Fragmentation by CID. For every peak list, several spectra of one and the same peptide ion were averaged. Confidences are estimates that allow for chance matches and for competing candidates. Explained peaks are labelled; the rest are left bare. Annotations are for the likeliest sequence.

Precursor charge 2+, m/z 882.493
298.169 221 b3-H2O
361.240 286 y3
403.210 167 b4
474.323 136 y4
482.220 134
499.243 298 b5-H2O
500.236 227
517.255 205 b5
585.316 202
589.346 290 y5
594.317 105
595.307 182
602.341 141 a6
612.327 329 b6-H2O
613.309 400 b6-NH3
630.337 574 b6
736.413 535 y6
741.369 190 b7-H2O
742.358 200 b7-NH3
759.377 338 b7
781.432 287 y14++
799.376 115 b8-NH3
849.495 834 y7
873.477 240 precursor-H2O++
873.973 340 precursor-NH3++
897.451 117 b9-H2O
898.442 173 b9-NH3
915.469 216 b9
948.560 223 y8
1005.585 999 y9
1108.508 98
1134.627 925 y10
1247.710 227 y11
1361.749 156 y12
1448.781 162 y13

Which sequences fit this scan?
TTISNLEGVIFDITLK - almost certain